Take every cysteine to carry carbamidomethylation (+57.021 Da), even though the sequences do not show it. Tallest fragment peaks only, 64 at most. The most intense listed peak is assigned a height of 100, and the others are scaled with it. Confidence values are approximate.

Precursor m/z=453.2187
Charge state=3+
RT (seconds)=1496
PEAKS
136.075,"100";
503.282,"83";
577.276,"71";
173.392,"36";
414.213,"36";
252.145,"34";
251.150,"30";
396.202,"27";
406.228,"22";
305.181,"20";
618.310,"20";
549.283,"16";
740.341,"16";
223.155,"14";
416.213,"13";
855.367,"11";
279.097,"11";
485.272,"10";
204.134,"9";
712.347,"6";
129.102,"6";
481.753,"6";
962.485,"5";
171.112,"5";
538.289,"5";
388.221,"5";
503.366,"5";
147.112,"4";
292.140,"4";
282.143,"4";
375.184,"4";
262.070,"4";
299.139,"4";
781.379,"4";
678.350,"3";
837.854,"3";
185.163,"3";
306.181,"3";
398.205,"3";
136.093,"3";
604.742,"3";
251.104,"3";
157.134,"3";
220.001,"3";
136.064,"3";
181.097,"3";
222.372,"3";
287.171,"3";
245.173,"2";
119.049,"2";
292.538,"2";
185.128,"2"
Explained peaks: 147.11 y1 +K | 204.13 y2 +G | 305.18 y3 +T | 406.23 y4 +T | 503.28 y5 +P | 252.15 y5^2+ | 618.31 y6 +D | 781.38 y7 +Y | 251.15 b2 +HL | 414.21 b3 +Y | 577.28 b4 +Y | 740.34 b5 +Y | 855.37 b6 +D | 129.10 y1-18 | 287.17 y3-18 | 388.22 y4-18 | 485.27 y5-18 | 396.20 b3-18 | 223.16 a2 | 549.28 a4 | 712.35 a5 | 251.10 internal-YD-28 | 279.10 internal-YD | 136.08 Imm-Y
Suggested sequence: HLYYYDPTTGK
Confidence: 99%
Close rivals: none
Modifications: none
Calculated mass: 1356.6350 Da
Intensity explained: 80%
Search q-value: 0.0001
Source protein: Putative transcriptional regulator YvhJ (yvhJ, A0A0D8FXJ1)
Position in protein: 236-246
Species: Ferrimicrobium acidiphilum
Order not fixed by the main ion series: H1-L2

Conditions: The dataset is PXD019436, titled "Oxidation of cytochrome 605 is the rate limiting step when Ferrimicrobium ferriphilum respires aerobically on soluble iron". Sample origin: Ferrimicrobium acidiphilum DSM 19497. The protease used was trypsin. Setup: Orbitrap Fusion, HCD.